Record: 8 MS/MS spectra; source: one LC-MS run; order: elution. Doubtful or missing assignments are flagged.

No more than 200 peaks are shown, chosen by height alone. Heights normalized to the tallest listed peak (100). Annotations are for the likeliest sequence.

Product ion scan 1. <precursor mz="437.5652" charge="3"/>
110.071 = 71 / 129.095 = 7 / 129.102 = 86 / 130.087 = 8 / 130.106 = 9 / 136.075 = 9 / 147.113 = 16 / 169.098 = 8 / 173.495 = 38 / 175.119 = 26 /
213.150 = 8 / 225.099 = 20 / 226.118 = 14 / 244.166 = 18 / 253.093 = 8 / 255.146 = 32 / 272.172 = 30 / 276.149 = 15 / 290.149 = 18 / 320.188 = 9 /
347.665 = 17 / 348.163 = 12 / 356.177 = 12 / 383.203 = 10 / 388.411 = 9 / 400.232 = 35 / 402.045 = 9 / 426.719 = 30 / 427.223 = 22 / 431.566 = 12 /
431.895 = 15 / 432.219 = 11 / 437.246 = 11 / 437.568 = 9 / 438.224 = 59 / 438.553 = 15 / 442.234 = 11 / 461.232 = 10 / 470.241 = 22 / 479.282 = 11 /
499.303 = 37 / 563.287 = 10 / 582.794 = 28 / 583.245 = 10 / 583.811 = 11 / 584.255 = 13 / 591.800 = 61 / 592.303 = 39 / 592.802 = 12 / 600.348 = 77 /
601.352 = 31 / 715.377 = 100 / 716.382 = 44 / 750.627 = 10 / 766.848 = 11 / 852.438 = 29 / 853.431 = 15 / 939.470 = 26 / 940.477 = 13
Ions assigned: 110.071 is imm H; 169.098 is b(2)-NH3+; 175.119 is y(1)+; 225.099 is internal SH; 226.118 is internal QP; 253.093 is internal HD; 255.146 is b(3)-H2O+; 272.172 is y(2)+; 290.149 is b(6)-NH3++; 347.665 is b(7)-NH3++; 356.177 is b(7)++; 383.203 is y(3)-NH3+; 400.232 is y(3)+; 426.719 is y(7)++; 427.223 is y(7)++ iso1; 431.566 is precursor-H2O+++; 431.895 is precursor-NH3+++; 437.568 is precursor+++; 442.234 is b(5)-NH3+; 461.232 is y(8)-H2O++; 470.241 is y(8)++; 499.303 is y(4)+; 563.287 is y(10)++; 582.794 is y(11)-H2O++; 591.800 is y(11)++; 592.303 is y(11)++ iso1; 592.802 is y(11)++ iso2; 600.348 is y(5)+; 601.352 is y(5)+ iso1; 715.377 is y(6)+; 716.382 is y(6)+ iso1; 852.438 is y(7)+; 939.470 is y(8)+; 940.477 is y(8)+ iso1
Possible sequences:
#1 KGSVSHDTVQPR | secure, 99%
Source protein: RalBP1-associated Eps domain-containing protein 1 (REPS1, Q96D71)

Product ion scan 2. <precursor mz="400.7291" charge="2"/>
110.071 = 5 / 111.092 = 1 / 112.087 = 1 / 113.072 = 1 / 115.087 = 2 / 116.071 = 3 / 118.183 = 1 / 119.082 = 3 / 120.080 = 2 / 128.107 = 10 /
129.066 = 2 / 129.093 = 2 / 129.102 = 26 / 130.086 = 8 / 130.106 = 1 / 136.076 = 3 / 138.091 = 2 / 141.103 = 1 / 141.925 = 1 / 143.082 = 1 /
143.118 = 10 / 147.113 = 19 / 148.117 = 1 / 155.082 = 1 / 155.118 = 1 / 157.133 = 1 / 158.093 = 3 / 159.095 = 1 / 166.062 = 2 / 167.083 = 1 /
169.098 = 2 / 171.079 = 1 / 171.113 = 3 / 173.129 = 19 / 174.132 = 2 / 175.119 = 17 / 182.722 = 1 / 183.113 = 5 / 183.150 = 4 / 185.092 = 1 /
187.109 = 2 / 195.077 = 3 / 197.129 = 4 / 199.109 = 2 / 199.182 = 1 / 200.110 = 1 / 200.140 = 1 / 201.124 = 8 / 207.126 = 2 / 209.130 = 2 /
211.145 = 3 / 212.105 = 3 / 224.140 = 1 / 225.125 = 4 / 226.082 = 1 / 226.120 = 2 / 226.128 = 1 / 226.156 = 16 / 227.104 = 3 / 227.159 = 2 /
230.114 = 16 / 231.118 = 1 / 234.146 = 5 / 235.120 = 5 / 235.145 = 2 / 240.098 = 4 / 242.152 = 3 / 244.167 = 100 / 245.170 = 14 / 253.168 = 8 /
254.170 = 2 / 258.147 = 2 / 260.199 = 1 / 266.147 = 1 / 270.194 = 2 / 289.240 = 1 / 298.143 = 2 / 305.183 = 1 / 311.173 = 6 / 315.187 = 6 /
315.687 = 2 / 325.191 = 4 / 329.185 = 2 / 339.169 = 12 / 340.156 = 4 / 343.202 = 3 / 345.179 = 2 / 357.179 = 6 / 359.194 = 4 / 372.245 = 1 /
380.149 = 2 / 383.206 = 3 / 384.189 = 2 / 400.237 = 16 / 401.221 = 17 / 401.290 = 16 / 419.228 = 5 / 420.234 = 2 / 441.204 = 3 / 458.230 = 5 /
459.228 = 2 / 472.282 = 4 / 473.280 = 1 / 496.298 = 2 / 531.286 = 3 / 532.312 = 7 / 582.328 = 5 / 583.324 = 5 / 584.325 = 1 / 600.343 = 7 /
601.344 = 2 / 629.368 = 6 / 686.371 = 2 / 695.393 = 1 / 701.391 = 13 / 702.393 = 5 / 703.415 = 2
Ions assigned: 129.102 is y(1)-H2O+; 130.086 is y(1)-NH3+; 130.106 is y(1)-H2O+ iso1; 147.113 is y(1)+; 148.117 is y(1)+ iso1; 173.129 is a(2)+; 174.132 is a(2)+ iso1; 183.113 is b(2)-H2O+; 201.124 is b(2)+; 226.156 is y(2)-H2O+; 227.159 is y(2)-H2O+ iso1; 244.167 is y(2)+; 245.170 is y(2)+ iso1; 311.173 is b(3)-H2O+; 325.191 is internal TQL-H2O; 329.185 is b(3)+; 343.202 is internal TQL; 357.179 is internal QLD; 359.194 is y(3)+; 458.230 is internal TQLD; 472.282 is y(4)+; 582.328 is y(5)-H2O+; 583.324 is y(5)-NH3+; 584.325 is y(5)-NH3+ iso1; 600.343 is y(5)+; 601.344 is y(5)+ iso1; 701.391 is y(6)+; 702.393 is y(6)+ iso1
Possible sequences:
#1 VTQLDPK | secure, 99%
Likely interfering peptide: AVPLNASK (2+, m/z 400.24): 171.113 is b(2)+; 234.146 is y(2)+; 305.183 is y(3)+; 419.228 is y(4)+; 532.312 is y(5)+; 629.368 is y(6)+

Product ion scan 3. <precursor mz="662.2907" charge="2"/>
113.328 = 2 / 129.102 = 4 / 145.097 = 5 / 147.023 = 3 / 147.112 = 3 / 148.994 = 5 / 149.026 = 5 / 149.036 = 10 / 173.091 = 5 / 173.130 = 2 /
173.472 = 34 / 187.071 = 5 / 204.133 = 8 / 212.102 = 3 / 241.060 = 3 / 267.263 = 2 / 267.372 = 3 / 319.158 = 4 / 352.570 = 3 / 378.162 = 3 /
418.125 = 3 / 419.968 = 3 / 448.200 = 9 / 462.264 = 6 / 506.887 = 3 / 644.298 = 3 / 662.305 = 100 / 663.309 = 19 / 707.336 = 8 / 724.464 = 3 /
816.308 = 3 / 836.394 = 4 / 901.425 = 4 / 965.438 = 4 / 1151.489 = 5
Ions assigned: 129.102 is y(1)-H2O+; 145.097 is a(2)+; 147.112 is y(1)+; 173.091 is b(2)+; 212.102 is b(3)-H2O+; 707.336 is y(6)+; 836.394 is y(7)+; 901.425 is y(8)-CH4SO+; 965.438 is y(8)+; 1151.489 is y(10)+
Possible sequences:
#1 ATGEEEGM(ox)DIQK | probable, 90%
Source protein: Protein LTV1 homolog (LTV1, Q96GA3)

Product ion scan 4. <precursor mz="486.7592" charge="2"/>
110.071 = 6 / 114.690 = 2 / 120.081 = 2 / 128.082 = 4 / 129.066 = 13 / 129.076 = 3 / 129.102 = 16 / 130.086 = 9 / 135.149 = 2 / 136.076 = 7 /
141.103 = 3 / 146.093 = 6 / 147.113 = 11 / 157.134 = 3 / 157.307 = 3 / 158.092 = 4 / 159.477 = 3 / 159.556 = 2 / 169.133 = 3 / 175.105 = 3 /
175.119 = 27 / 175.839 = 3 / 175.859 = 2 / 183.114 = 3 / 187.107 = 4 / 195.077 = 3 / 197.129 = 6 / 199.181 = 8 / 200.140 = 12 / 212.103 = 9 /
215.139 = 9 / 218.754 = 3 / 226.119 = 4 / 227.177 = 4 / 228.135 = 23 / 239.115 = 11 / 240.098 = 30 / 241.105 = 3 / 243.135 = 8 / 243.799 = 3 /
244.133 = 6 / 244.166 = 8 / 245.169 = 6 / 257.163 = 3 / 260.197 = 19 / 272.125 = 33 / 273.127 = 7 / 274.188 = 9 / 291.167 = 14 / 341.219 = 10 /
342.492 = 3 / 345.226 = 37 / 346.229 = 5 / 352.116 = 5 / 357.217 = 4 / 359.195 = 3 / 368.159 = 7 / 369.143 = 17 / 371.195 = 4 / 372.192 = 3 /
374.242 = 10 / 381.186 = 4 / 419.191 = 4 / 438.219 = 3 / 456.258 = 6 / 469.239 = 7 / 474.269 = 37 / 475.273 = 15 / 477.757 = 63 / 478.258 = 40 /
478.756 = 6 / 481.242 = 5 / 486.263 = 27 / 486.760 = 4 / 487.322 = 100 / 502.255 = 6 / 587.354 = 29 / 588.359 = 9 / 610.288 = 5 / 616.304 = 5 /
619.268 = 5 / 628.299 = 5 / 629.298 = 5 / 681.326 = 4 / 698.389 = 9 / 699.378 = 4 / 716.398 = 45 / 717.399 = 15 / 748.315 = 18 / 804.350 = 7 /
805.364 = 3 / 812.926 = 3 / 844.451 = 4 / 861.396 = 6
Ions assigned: 158.092 is y(1)-NH3+; 175.119 is y(1)+; 215.139 is internal EL-CO; 239.115 is b(2)-H2O+; 240.098 is b(2)-NH3+; 241.105 is b(2)-NH3+ iso1; 243.135 is internal EL; 257.163 is y(2)-NH3+; 274.188 is y(2)+; 345.226 is y(3)+; 346.229 is y(3)+ iso1; 368.159 is b(3)-H2O+; 369.143 is b(3)-NH3+; 371.195 is internal QEL; 456.258 is y(4)-H2O+; 474.269 is y(4)+; 475.273 is y(4)+ iso1; 477.757 is precursor-H2O++; 478.258 is precursor-H2O++ iso1; 478.756 is precursor-H2O++ iso2; 481.242 is b(4)-H2O+; 486.760 is precursor++; 587.354 is y(5)+; 588.359 is y(5)+ iso1; 610.288 is b(5)-H2O+; 628.299 is b(5)+; 681.326 is b(6)-H2O+; 698.389 is y(6)-H2O+; 699.378 is y(6)-NH3+; 716.398 is y(6)+; 717.399 is y(6)+ iso1; 844.451 is y(7)+
Possible sequences:
#1 QQELEAVR | secure, 99%
Source protein: Switch-associated protein 70 (SWAP70, Q9UH65)

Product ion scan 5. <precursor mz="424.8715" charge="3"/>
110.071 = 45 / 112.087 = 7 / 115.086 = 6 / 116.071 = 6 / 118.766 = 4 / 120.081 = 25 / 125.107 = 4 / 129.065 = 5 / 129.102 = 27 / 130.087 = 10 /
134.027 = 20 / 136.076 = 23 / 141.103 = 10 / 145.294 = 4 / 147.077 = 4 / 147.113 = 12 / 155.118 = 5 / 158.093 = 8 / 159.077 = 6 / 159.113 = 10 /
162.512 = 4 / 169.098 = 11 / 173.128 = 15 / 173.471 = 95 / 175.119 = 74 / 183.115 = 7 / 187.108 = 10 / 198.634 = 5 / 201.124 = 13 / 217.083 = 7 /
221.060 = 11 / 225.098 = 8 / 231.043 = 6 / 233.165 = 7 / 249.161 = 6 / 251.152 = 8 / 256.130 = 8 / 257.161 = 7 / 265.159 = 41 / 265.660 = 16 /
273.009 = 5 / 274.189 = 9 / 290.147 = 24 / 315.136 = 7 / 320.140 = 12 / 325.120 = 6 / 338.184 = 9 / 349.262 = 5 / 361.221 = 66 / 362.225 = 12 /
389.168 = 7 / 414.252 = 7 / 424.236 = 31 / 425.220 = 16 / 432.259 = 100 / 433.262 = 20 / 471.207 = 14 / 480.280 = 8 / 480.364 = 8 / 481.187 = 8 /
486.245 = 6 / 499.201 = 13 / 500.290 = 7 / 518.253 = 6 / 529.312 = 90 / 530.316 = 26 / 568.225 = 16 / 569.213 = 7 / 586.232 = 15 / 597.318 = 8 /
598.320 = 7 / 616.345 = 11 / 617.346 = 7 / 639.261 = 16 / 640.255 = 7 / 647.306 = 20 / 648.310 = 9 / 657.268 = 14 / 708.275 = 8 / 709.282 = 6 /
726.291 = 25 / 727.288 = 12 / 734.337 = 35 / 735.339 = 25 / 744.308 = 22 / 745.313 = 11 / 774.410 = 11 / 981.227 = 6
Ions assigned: 110.071 is imm H; 112.087 is imm R-NH3; 134.027 is a(1)+; 141.103 is internal PA-CO; 158.093 is y(1)-NH3+; 159.077 is internal SA; 159.113 is internal SV-CO; 169.098 is internal PA; 173.128 is internal SL-CO; 175.119 is y(1)+; 183.115 is internal SL-H2O; 187.108 is internal SV; 201.124 is internal SL; 221.060 is a(2)+; 225.098 is internal HS; 231.043 is b(2)-H2O+; 251.152 is internal LH; 256.130 is internal ASP; 257.161 is y(2)-NH3+; 265.159 is y(5)++; 265.660 is y(5)++ iso1; 274.189 is y(2)+; 338.184 is internal SLH; 361.221 is y(3)+; 362.225 is y(3)+ iso1; 414.252 is y(4)-H2O+; 432.259 is y(4)+; 433.262 is y(4)+ iso1; 471.207 is a(4)+; 481.187 is b(4)-H2O+; 499.201 is b(4)+; 529.312 is y(5)+; 530.316 is y(5)+ iso1; 568.225 is b(5)-H2O+; 586.232 is b(5)+; 616.345 is y(6)+; 617.346 is y(6)+ iso1; 639.261 is b(6)-H2O+; 657.268 is b(6)+; 726.291 is b(7)-H2O+; 744.308 is b(7)+; 745.313 is b(7)+ iso1; 774.410 is y(8)+
Possible sequences:
#1 C(cm)SLHSASPASVR | secure, 99%
Source protein: NHS-like protein 3 (NHSL3, Q9P206)

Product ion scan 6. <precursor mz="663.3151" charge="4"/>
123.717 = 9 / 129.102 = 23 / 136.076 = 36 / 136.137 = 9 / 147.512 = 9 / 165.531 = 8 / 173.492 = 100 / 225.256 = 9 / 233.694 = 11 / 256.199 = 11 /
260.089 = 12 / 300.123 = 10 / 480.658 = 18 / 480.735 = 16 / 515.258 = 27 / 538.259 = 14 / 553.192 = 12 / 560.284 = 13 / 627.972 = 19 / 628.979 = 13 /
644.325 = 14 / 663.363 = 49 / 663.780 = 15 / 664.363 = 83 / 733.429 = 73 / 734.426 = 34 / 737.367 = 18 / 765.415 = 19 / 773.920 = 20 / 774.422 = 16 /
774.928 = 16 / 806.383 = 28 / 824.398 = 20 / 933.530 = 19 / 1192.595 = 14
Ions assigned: 129.102 is y(1)-H2O+; 136.076 is imm Y; 260.089 is internal SGD; 733.429 is y(7)+; 734.426 is y(7)+ iso1; 737.367 is b(8)+; 806.383 is b(9)-H2O+; 824.398 is b(9)+
Possible sequences:
#1 VVHASGDASYSAGDSGDAAAQPAFTGIK | uncertain, 60%

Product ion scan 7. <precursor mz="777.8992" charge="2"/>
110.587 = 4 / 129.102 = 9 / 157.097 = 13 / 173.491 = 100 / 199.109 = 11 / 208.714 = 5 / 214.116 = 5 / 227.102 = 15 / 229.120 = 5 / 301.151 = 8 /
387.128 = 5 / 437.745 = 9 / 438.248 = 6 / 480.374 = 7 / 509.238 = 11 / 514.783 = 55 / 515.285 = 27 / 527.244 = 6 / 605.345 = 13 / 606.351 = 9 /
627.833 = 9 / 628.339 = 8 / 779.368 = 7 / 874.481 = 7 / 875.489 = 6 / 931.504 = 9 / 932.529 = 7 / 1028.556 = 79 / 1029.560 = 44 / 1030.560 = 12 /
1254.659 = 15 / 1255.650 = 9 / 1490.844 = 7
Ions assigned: 129.102 is a(2)+; 157.097 is b(2)+; 199.109 is internal PT; 214.116 is b(3)+; 227.102 is internal PE; 301.151 is b(4)+; 437.745 is y(8)++; 438.248 is y(8)++ iso1; 509.238 is b(6)-H2O+; 514.783 is y(10)++; 515.285 is y(10)++ iso1; 527.244 is b(6)+; 605.345 is y(5)+; 606.351 is y(5)+ iso1; 627.833 is y(12)++; 628.339 is y(12)++ iso1; 874.481 is y(8)+; 875.489 is y(8)+ iso1; 931.504 is y(9)+; 1028.556 is y(10)+; 1029.560 is y(10)+ iso1; 1030.560 is y(10)+ iso2; 1254.659 is y(12)+
Possible sequences:
#1 GVGSPEPGPTAPYLGR | probable, 90%
Source protein: Palmitoyltransferase ZDHHC5 (ZDHHC5, Q9C0B5)

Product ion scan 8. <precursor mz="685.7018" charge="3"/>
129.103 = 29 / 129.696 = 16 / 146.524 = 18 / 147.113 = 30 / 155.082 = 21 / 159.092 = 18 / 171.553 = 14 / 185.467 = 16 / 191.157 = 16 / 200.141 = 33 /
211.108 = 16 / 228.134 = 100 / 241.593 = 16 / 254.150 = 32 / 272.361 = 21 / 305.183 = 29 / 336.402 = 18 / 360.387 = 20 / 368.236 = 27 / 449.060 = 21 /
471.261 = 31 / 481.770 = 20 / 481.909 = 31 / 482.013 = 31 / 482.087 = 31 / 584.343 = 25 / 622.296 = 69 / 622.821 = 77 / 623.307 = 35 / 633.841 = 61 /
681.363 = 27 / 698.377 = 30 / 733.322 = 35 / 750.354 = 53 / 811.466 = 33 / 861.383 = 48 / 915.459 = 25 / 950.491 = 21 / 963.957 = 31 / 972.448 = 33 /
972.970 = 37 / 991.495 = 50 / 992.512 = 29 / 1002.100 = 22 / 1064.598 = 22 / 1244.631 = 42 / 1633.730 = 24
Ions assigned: 129.103 is y(1)-H2O+; 147.113 is y(1)+; 155.082 is internal PG; 200.141 is a(2)+; 211.108 is b(2)-NH3+; 228.134 is b(2)+; 254.150 is internal PGV; 305.183 is y(3)+; 584.343 is b(6)+; 622.296 is y(6)+; 622.821 is y(12)++; 681.363 is b(7)-NH3+; 698.377 is b(7)+; 733.322 is y(7)-NH3+; 750.354 is y(7)+; 811.466 is b(8)+; 861.383 is y(8)-NH3+; 991.495 is y(9)+; 1064.598 is b(11)+; 1244.631 is y(12)+
Possible sequences:
#1 LNLSGVNLPGVLQQGC(cm)VSAK | probable, 90%
Source protein: Ras-associated and pleckstrin homology domains-containing protein 1 (RAPH1, Q70E73)

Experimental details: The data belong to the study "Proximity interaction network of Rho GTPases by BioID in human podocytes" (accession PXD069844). The sample material stems from Homo sapiens. Sample details: material: immortalized podocytes, streptavidin pulldown; treatment: BioID bait Rac1; genotype: nucleotide-free mutant. Digestion protease: trypsin. The data come from Orbitrap Fusion.